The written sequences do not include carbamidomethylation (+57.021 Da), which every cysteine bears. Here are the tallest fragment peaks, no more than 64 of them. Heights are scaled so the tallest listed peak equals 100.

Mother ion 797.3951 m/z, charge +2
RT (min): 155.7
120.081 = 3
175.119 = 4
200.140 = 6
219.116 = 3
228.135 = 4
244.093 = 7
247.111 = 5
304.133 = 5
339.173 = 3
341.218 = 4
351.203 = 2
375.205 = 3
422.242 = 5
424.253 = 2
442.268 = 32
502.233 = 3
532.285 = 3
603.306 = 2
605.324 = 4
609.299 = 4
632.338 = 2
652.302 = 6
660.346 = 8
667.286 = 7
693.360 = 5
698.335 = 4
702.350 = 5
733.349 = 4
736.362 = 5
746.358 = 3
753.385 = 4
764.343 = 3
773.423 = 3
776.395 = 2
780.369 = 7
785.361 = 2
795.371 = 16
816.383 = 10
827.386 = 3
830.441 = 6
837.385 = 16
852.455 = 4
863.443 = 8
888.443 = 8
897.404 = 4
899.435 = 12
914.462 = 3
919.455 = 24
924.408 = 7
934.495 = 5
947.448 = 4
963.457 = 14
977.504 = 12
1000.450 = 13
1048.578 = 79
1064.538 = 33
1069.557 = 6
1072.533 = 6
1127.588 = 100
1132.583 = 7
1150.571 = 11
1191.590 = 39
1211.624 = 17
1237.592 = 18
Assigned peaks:
y3 351.203
y4 422.242
y10 934.495
y12 1150.571
y13 1237.592
b2 244.093
y12-H2O 1132.583
b3-H2O 339.173
Imm-F 120.081
Top candidate: DQLSSEAEAAAVAFGK
Chance of being right: 90%
Chemical formula: C68H108N18O26
Precursor error: +4.7 ppm
Intensity explained: 9%
Bond coverage: 6 of 15
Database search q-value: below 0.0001
Measured neutral mass: 1592.776 Da
Order taken from the database: D1-Q2, S5-E6, A7-V12, F14-K16

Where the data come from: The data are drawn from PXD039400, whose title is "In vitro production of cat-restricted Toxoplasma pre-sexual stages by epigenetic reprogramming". The study covers Homo sapiens and Toxoplasma gondii RH. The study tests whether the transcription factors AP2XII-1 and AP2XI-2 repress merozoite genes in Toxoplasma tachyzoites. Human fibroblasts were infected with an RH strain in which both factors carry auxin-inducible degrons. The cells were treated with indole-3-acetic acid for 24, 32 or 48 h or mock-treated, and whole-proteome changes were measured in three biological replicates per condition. Sample conditions: strain: RH AP2XII-1 mAID / AP2XI-2 mAID; material: infected human foreskin fibroblast cells; genotype: AP2XII-1 and AP2XI-2 conditional double knockdown (auxin-inducible degron); treatment: indole-3-acetic acid (AP2 depletion); time: 48 h; medium: DMEM with 10% fetal bovine serum. Proteolytic enzyme: trypsin. The instrument used was Q Exactive HF.